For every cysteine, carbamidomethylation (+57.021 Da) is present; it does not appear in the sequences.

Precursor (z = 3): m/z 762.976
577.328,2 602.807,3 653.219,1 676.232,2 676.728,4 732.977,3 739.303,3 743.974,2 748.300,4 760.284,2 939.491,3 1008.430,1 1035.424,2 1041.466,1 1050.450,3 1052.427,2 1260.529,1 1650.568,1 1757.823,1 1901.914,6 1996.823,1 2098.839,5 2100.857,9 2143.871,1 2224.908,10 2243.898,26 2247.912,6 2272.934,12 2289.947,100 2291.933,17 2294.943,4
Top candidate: no reliable match

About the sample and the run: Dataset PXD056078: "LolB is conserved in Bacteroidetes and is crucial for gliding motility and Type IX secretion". The biological source of the sample is Flavobacterium johnsoniae. Membranes pelleted by ultracentrifugation, inner membrane solubilized with N-lauroylsarcosine; FASP trypsin digestion; nanoElute2 60 min gradient, C18 25 cm column; timsTOF Pro PASEF; PEAKS label-free quantification. Peptides were produced with trypsin as the protease. The instrument in this experiment was timsTOF Pro.